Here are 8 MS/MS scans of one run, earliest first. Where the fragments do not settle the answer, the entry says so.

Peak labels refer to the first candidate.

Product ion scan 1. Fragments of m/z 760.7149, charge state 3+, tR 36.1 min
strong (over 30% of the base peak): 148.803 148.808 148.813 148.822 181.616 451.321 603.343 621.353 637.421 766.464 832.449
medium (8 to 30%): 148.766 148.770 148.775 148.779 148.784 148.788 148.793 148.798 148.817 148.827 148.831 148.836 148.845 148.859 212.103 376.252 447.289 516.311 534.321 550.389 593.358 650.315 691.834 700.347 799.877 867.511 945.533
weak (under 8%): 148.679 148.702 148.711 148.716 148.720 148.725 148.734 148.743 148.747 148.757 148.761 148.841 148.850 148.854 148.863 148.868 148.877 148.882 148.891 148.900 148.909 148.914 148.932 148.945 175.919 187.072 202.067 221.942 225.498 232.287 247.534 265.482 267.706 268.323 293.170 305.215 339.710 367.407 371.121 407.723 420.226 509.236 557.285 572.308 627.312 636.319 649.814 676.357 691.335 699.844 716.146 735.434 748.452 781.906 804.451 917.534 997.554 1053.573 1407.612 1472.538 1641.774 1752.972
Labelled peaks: 451.321 y1 +K[TMTpro] | 550.389 y2 +V | 637.421 y3 +S | 766.464 y4 +E | 867.511 y5 +T | 1053.573 y7 +GE | 376.252 b1 +[TMTpro]-A | 447.289 b2 +A | 534.321 b3 +S | 621.353 b4 +S | 832.449 b6 +PN | 945.533 b7 +L | 748.452 y4-H2O | 1641.774 y12-H2O | 516.311 b3-H2O | 603.343 b4-H2O | 593.358 a4 | 804.451 a6 | 917.534 a7 | 305.215 tag ion
Top hit: [TMTpro]-AASSPNLS[Phospho]N[Deamidated]GETESVK[TMTpro]
How sure: high, 90%
Other candidates: nothing close
Matched intensity: 40%
Precursor neutral mass: 2279.123 Da

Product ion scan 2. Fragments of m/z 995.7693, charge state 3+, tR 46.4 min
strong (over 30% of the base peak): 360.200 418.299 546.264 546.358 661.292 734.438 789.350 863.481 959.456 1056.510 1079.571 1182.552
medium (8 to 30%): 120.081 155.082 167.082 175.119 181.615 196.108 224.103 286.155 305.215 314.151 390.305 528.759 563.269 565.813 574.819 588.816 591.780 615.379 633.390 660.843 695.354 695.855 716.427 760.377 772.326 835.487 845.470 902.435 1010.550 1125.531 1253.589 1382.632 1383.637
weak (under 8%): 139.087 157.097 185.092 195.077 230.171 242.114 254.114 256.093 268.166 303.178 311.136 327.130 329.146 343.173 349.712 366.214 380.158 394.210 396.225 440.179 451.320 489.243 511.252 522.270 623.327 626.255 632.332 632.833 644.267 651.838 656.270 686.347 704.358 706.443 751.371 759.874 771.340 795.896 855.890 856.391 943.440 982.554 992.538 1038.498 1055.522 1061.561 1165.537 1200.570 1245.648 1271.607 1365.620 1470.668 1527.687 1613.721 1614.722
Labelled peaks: 175.119 y1 +R | 303.178 y2 +Q | 360.200 y3 +G | 489.243 y4 +E | 546.264 y5 +G | 661.292 y6 +N[Deamidated] | 789.350 y7 +Q | 902.435 y8 +L | 959.456 y9 +G | 1056.510 y10 +P | 528.759 y10++ | 1200.570 y12 +GS | 1271.607 y13 +A | 418.299 b1 +[TMTpro]-L | 546.358 b2 +Q | 633.390 b3 +S | 734.438 b4 +T | 863.481 b5 +E | 1010.550 b6 +F | 286.155 y2-NH3 | 343.173 y3-NH3 | 644.267 y6-NH3 | 771.340 y7-H2O | 772.326 y7-NH3 | 1038.498 y10-H2O | 1125.531 y11-H2O | 563.269 y11-H2O++ | 1182.552 y12-H2O | 591.780 y12-H2O++ | 1253.589 y13-H2O | 1382.632 y14-H2O | 1613.721 y17-H3PO4 | 855.890 y18-H3PO4++ | 615.379 b3-H2O | 716.427 b4-H2O | 845.470 b5-H2O | 992.538 b6-H2O | 1079.571 b7-H3PO4 | 390.305 a1 | 706.443 a4 | 835.487 a5 | 982.554 a6 | 155.082 PG internal | 157.097 SP-CO internal | 167.082 SP-H2O internal | 185.092 SP internal | 224.103 GSP-H2O internal | 242.114 GSP internal | 268.166 PGL internal | 396.225 PGLQ internal | 511.252 PGLQN[Deamidated] internal | 120.081 immonium F | 305.215 tag ion | 856.391 y18-H3PO4++ isotope | 1383.637 y14-H2O isotope | 1614.722 y17-H3PO4 isotope
Top hit: [TMTpro]-LQSTEFS[Phospho]PS[Phospho]GSEAGSPGLQN[Deamidated]GEGQR
How sure: high, 90%
Other candidates: nothing close
Matched intensity: 79%
Precursor neutral mass: 2984.286 Da

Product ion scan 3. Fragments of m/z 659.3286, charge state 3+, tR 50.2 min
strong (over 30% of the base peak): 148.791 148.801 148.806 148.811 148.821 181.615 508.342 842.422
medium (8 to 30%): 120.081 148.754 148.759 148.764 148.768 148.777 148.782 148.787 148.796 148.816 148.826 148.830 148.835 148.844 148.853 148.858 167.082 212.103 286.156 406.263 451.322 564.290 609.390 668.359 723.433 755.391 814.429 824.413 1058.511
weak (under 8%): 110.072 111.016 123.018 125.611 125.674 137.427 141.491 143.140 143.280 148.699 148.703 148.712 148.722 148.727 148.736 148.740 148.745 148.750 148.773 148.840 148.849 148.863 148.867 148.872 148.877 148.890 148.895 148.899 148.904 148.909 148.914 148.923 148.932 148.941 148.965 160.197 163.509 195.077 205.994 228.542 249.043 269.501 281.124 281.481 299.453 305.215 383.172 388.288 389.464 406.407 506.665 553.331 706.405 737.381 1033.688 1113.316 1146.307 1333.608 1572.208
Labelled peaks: 451.322 y1 +K[TMTpro] | 508.342 y2 +G | 609.390 y3 +T | 723.433 y4 +N | 406.263 b1 +[TMTpro]-T | 553.331 b2 +F | 668.359 b3 +D | 755.391 b4 +S | 842.422 b5 +S | 706.405 y4-NH3 | 737.381 b4-H2O | 824.413 b5-H2O | 1058.511 b7-H3PO4 | 814.429 a5 | 120.081 immonium F | 305.215 tag ion
Top hit: [TMTpro]-TFDSSFS[Phospho]PNTGK[TMTpro]
How sure: very high, 99%
Other candidates: nothing close
Matched intensity: 23%
Precursor neutral mass: 1974.964 Da

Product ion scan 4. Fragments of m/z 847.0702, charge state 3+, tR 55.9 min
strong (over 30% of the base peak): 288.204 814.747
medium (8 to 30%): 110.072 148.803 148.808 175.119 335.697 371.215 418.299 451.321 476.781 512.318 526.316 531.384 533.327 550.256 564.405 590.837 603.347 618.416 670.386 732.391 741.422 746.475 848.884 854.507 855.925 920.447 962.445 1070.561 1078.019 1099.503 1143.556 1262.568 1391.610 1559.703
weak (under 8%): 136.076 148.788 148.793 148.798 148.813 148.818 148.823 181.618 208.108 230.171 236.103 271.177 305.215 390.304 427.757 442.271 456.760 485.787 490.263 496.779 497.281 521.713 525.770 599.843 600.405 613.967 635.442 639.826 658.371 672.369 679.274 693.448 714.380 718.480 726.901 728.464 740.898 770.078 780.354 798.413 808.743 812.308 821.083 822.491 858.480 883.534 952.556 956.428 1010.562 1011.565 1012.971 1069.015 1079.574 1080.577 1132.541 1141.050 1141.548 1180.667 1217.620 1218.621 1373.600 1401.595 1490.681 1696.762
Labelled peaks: 451.321 y1 +K[TMTpro] | 564.405 y2 +I | 693.448 y3 +E | 822.491 y4 +E | 1079.574 y6 +PC[Carbamidomethyl] | 418.299 b1 +[TMTpro]-L | 533.327 b2 +D | 670.386 b3 +H | 335.697 b3++ | 741.422 b4 +A | 371.215 b4++ | 854.507 b5 +L | 427.757 b5++ | 1010.562 b7-H3PO4 | 390.304 a1 | 110.072 immonium H | 305.215 tag ion | 1011.565 b7-H3PO4 isotope | 1080.577 y6 isotope
Top hit: [TMTpro]-LDHALSS[Phospho]PSS[Phospho]PC[Carbamidomethyl]EEIK[TMTpro] via the M+1 peak
How sure: low, 50%
Other candidates: [TMTpro]-LDHALSSPS[Phospho]S[Phospho]PC[Carbamidomethyl]EEIK[TMTpro] via the M+1 peak (very low, 15%); [TMTpro]-LDHALSS[Phospho]PS[Phospho]SPC[Carbamidomethyl]EEIK[TMTpro] via the M+1 peak (very low, 15%); [TMTpro]-LDHALS[Phospho]SPSS[Phospho]PC[Carbamidomethyl]EEIK[TMTpro] via the M+1 peak (very low, 10%)
Precursor neutral mass: 2538.189 Da (M+1 peak)

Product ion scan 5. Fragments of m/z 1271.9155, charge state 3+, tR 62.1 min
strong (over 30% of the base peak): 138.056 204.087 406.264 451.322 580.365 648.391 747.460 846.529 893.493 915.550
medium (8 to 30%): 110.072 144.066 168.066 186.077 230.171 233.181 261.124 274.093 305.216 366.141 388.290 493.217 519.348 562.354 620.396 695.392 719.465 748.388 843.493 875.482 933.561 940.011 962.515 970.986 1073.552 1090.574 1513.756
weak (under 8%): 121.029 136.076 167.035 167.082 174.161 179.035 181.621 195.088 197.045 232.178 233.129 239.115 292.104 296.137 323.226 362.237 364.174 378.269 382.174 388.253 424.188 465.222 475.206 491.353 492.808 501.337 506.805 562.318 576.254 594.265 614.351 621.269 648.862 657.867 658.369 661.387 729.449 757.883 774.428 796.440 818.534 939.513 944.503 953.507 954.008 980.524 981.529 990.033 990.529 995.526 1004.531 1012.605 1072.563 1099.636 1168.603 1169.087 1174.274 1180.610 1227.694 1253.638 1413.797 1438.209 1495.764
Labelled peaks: 451.322 y1 +K[TMTpro] | 580.365 y2 +E | 695.392 y3 +D | 796.440 y4 +T | 893.493 y5 +P | 406.264 b1 +[TMTpro]-T | 519.348 b2 +L | 648.391 b3 +E | 747.460 b4 +V | 846.529 b5 +V | 933.561 b6 +S | 562.354 y2-H2O | 875.482 y5-H2O | 962.515 y6-H3PO4 | 1090.574 y7-H3PO4 | 1253.638 y8-H3PO4 | 1513.756 y10-H3PO4 | 501.337 b2-H2O | 729.449 b4-H2O | 915.550 b6-H2O | 1012.605 b7-H2O | 1099.636 b8-H3PO4 | 1227.694 b9-H3PO4 | 1413.797 b11-H3PO4 | 378.269 a1 | 491.353 a2 | 620.396 a3 | 719.465 a4 | 818.534 a5 | 195.088 GH internal | 233.129 PY-CO internal | 239.115 HT internal | 261.124 PY internal | 296.137 GHT internal | 424.188 PYY internal | 110.072 immonium H | 136.076 immonium Y | 305.216 tag ion
Top hit: [TMTpro]-TLEVVSPS[Phospho]QSVT[Phospho]GSAGHTPYYQS[Phospho]PTDEK[TMTpro]
How sure: moderate, 80%
Other candidates: [TMTpro]-TLEVVSPSQS[Phospho]VT[Phospho]GSAGHTPYYQS[Phospho]PTDEK[TMTpro] (very low, 10%); [TMTpro]-TLEVVSPS[Phospho]QS[Phospho]VTGSAGHTPYYQS[Phospho]PTDEK[TMTpro] (very low, 5%)
Precursor neutral mass: 3812.725 Da

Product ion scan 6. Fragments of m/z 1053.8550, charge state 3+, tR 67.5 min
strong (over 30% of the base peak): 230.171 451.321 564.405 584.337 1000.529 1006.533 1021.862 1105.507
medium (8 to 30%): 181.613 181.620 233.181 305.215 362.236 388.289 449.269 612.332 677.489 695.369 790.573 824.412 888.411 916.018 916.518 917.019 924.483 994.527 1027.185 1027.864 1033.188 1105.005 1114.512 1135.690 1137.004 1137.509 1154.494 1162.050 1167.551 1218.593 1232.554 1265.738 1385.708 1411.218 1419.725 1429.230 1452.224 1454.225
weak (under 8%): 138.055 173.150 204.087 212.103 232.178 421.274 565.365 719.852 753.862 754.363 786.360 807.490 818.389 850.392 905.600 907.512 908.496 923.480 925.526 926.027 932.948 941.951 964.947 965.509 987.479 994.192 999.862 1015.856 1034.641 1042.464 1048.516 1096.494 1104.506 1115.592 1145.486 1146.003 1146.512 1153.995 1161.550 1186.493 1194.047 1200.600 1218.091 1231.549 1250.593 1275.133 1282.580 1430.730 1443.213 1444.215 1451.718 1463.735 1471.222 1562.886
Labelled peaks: 451.321 y1 +K[TMTpro] | 564.405 y2 +L | 677.489 y3 +I | 790.573 y4 +L | 905.600 y5 +D | 1034.641 y6 +E | 1135.690 y7 +T | 362.236 b1 +[TMTpro]-G | 449.269 b2 +S | 612.332 b3 +Y | 888.411 b5 +M[Oxidation]E | 987.479 b6 +V | 1231.549 b8 +ED | 916.018 y13-H3PO4++ | 695.369 b4-CH4SO | 824.412 b5-CH4SO | 923.480 b6-CH4SO | 1167.551 b8-CH4SO | 421.274 a2 | 584.337 a3 | 305.215 tag ion | 916.518 y13-H3PO4++ isotope | 917.019 y13-H3PO4++ 2nd isotope | 924.483 b6-CH4SO isotope | 1232.554 b8 isotope
Top hit: [TMTpro]-GSYM[Oxidation]EVEDNRS[Phospho]QVETEDLILK[TMTpro]
How sure: high, 90%
Other candidates: [TMTpro]-GSYM[Oxidation]EVEDNRSQVET[Phospho]EDLILK[TMTpro] (very low, 5%)
Matched intensity: 39%
Precursor neutral mass: 3158.543 Da

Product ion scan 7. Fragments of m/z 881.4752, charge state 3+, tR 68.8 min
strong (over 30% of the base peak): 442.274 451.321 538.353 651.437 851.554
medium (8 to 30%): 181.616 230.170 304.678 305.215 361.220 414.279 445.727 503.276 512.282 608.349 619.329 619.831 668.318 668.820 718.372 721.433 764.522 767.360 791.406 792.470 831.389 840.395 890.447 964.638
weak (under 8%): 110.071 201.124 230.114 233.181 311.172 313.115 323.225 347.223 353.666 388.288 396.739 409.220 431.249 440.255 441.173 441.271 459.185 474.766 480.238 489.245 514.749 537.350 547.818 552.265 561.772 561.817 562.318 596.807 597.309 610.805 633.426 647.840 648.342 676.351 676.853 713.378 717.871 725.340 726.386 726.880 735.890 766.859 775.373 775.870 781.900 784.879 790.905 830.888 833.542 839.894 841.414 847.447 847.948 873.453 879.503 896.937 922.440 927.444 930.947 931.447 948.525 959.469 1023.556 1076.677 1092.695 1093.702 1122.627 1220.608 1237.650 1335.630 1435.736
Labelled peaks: 451.321 y1 +K[TMTpro] | 538.353 y2 +S | 651.437 y3 +L | 764.522 y4 +I | 851.554 y5 +S | 964.638 y6 +L | 1092.695 y7 +Q | 442.274 b1 +[TMTpro]-H | 353.666 b3++ +PS[Phospho] | 890.447 b5 +LA | 445.727 b5++ | 489.245 b6++ +S | 1220.608 b9 +SGV | 610.805 b9++ | 1335.630 b10 +N[Deamidated] | 668.318 b10++ | 725.340 b12++ +GG | 775.870 b13++ +T | 839.894 b14++ +Q | 633.426 y3-H2O | 833.542 y5-H2O | 608.349 b3-H3PO4 | 304.678 b3-H3PO4++ | 721.433 b4-H3PO4 | 361.220 b4-H3PO4++ | 792.470 b5-H3PO4 | 396.739 b5-H3PO4++ | 879.503 b6-H3PO4 | 959.469 b6-H2O | 440.255 b6-H3PO4++ | 480.238 b6-H2O++ | 1023.556 b8-H3PO4 | 512.282 b8-H3PO4++ | 552.265 b8-H2O++ | 1122.627 b9-H3PO4 | 561.817 b9-H3PO4++ | 1237.650 b10-H3PO4 | 619.329 b10-H3PO4++ | 647.840 b11-H3PO4++ | 676.351 b12-H3PO4++ | 726.880 b13-H3PO4++ | 766.859 b13-H2O++ | 790.905 b14-H3PO4++ | 830.888 b14-H2O++ | 847.447 b15-H3PO4++ | 930.947 b16-H2O++ | 931.447 b16-NH3++ | 414.279 a1 | 201.124 LS internal | 230.114 TQ internal | 110.071 immonium H | 305.215 tag ion | 562.318 b9-H3PO4++ isotope | 619.831 b10-H3PO4++ isotope | 648.342 b11-H3PO4++ isotope | 668.820 b10++ isotope | 676.853 b12-H3PO4++ isotope | 831.389 b14-H2O++ isotope | 840.395 b14++ isotope | 847.948 b15-H3PO4++ isotope | 1093.702 y7 isotope
Top hit: [TMTpro]-HPS[Phospho]LASSGVN[Deamidated]GGTQLSILSK[TMTpro]
How sure: high, 90%
Other candidates: nothing close
Matched intensity: 79%
Precursor neutral mass: 2641.404 Da

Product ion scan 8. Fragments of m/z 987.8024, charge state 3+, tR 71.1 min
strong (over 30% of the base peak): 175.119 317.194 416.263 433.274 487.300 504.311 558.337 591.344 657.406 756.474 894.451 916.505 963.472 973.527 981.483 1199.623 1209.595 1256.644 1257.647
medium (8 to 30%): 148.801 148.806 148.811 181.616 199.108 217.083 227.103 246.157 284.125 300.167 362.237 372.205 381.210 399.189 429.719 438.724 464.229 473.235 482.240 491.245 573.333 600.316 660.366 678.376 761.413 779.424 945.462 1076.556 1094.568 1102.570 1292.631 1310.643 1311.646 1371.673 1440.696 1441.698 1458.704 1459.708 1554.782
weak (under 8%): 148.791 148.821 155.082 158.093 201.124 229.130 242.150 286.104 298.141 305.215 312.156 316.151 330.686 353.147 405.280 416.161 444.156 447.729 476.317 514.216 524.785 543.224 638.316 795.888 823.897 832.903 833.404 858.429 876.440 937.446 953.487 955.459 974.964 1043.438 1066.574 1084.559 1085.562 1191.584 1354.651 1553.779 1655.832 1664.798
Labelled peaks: 175.119 y1 +R | 246.157 y2 +A | 317.194 y3 +A | 416.263 y4 +V | 487.300 y5 +A | 558.337 y6 +A | 657.406 y7 +V | 756.474 y8 +V | 916.505 y9 +C[Carbamidomethyl] | 973.527 y10 +G | 1102.570 y11 +E | 1199.623 y12 +P | 600.316 y12++ | 1256.644 y13 +G | 1371.673 y14 +N[Deamidated] | 362.237 b1 +[TMTpro]-G | 433.274 b2 +A | 504.311 b3 +A | 591.344 b4 +S | 678.376 b5 +S | 779.424 b6 +T | 894.451 b7 +D | 981.483 b8 +S | 1094.568 b9 +L | 1209.595 b10 +D | 1310.643 b11 +T | 158.093 y1-NH3 | 229.130 y2-NH3 | 300.167 y3-NH3 | 1084.559 y11-H2O | 1354.651 y14-NH3 | 1440.696 y15-H3PO4 | 1553.779 y16-H3PO4 | 573.333 b4-H2O | 660.366 b5-H2O | 761.413 b6-H2O | 876.440 b7-H2O | 963.472 b8-H2O | 1076.556 b9-H2O | 1191.584 b10-H2O | 1292.631 b11-H2O | 1664.798 b15-H3PO4 | 405.280 a2 | 476.317 a3 | 953.487 a8 | 1066.574 a9 | 155.082 GP internal | 199.108 PE-CO internal | 201.124 SL internal | 217.083 TD internal | 227.103 PE internal | 242.150 VAA internal | 284.125 GPE internal | 298.141 DSL-H2O internal | 316.151 DSL internal | 444.156 PEGC[Carbamidomethyl] internal | 543.224 PEGC[Carbamidomethyl]V internal | 305.215 tag ion | 1085.562 y11-H2O isotope | 1257.647 y13 isotope | 1311.646 b11 isotope | 1441.698 y15-H3PO4 isotope | 1554.782 y16-H3PO4 isotope
Top hit: [TMTpro]-GAASSTDSLDTLS[Phospho]N[Deamidated]GPEGC[Carbamidomethyl]VVAAVAAR
How sure: high, 90%
Other candidates: nothing close
Matched intensity: 83%
Precursor neutral mass: 2960.385 Da

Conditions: Organism of origin: Mus musculus. Substantia nigra lysed in urea/SDS EPPS buffer, reduced, alkylated, SP3 cleanup, Lys-C/trypsin digestion, TMTpro labelling and pooling; Fe-NTA phosphopeptide enrichment, flow-through for total proteome with basic reversed-phase fractionation; Orbitrap Fusion Lumos/Eclipse LC-MS/MS. The sample: strain: C57BL/6J; material: substantia nigra; extract: phosphopeptide enrichment (Fe-NTA); method: TMTpro multiplex, Orbitrap LC-MS/MS; mixed conditions: alpha-synuclein monomer or preformed fibril injection, normoxia (21% oxygen) or hypoxia (11% oxygen). The proteins were cleaved with trypsin. Tandem mass spectra were obtained by HCD.